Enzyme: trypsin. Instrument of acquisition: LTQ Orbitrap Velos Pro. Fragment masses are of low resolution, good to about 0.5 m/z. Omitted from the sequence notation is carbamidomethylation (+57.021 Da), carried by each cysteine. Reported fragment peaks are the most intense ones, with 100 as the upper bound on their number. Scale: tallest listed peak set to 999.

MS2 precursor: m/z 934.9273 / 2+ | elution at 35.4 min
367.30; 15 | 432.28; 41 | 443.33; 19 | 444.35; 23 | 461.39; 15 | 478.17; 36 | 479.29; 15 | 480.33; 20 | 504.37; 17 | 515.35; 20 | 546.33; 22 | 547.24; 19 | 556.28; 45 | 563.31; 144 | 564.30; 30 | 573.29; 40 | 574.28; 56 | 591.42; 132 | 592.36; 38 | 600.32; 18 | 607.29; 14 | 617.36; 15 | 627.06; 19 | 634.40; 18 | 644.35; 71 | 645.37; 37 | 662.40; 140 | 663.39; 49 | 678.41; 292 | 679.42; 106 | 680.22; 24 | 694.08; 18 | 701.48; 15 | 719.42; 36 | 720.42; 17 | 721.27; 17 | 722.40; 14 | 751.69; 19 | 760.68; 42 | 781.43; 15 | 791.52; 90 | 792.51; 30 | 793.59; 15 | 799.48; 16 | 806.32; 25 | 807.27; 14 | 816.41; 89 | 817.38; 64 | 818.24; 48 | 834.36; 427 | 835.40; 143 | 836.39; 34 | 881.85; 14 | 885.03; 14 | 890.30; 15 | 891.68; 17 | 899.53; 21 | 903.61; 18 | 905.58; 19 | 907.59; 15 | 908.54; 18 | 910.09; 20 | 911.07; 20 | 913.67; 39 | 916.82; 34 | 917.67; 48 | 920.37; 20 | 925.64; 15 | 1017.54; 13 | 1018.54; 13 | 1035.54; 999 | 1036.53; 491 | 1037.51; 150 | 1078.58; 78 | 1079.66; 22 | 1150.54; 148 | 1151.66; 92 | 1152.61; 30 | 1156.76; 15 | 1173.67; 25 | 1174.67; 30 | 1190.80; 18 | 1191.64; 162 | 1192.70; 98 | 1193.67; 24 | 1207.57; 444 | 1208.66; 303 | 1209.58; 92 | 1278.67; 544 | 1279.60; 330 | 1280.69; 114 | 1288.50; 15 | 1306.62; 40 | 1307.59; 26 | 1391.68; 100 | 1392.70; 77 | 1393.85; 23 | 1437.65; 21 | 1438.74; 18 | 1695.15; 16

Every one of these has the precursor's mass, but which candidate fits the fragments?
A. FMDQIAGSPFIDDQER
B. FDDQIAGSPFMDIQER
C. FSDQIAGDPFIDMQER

FSDQIAGDPFIDMQER (C).

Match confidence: 0.99
Peak annotations:
432.28	y3
563.31	y4
678.41	y5
791.52	y6
1035.54	y8
1150.54	y9
1207.57	y10
1278.67	y11
1391.68	y12
760.68	y13 2+
478.17	b4
591.42	b5
662.40	b6
719.42	b7
834.36	b8
1078.58	b10
1191.64	b11
1306.62	b12
1437.65	b13
546.33	y4-NH3
573.29	b5-H2O
574.28	b5-NH3
644.35	b6-H2O
816.41	b8-H2O
1173.67	b11-H2O
1174.67	b11-NH3
479.29	b4 isotope
564.30	y4 isotope
592.36	b5 isotope
663.39	b6 isotope
679.42	y5 isotope
720.42	b7 isotope
792.51	y6 isotope
835.40	b8 isotope
1036.53	y8 isotope
1079.66	b10 isotope
1151.66	y9 isotope
1192.70	b11 isotope
1208.66	y10 isotope
1279.60	y11 isotope
1307.59	b12 isotope
1392.70	y12 isotope
1438.74	b13 isotope